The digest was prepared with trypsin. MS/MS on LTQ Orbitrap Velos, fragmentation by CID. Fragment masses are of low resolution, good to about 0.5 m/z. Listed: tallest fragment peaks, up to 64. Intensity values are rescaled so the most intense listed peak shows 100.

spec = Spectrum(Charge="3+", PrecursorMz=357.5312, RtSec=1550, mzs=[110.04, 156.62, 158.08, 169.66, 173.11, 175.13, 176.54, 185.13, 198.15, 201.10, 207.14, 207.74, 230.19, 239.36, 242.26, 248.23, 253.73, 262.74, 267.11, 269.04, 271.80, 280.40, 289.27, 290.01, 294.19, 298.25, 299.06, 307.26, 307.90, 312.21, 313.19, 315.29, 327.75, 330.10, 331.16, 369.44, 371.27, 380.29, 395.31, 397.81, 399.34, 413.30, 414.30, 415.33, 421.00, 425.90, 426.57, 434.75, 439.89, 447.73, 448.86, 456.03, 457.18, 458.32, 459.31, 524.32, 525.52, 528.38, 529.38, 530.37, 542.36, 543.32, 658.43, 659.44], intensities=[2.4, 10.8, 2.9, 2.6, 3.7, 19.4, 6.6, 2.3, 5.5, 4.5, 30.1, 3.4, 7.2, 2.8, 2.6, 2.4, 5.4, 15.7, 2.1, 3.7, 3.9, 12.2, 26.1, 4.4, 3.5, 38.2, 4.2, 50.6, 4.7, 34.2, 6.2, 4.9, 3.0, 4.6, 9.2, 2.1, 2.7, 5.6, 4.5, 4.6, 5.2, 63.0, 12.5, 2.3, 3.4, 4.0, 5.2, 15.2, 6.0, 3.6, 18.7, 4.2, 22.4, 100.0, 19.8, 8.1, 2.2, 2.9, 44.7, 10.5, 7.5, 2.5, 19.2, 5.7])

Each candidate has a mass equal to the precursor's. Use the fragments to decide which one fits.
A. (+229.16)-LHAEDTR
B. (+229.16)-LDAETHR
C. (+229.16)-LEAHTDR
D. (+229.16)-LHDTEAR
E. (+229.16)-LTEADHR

Selected: B, (+229.16)-LDAETHR. b and y ion matches: 3 for A, 12 for B, 5 for C, 4 for D and 4 for E.

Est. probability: 0.99
Matched peaks: 110.04 (Imm-H), 156.62 (y2^2), 175.13 (y1), 207.14 (y3^2), 262.74 (y4-H2O^2), 294.19 (y2-H2O), 298.25 (y5-H2O^2), 307.26 (y5^2), 312.21 (y2), 315.29 (a1), 395.31 (y3-H2O), 413.30 (y3), 414.30 (y3 iso1), 448.86 (b6^2), 458.32 (b2), 459.31 (b2 iso1), 524.32 (y4-H2O), 525.52 (y4-H2O iso1), 529.38 (b3), 530.37 (b3 iso1), 542.36 (y4), 543.32 (y4 iso1), 658.43 (b4), 659.44 (b4 iso1)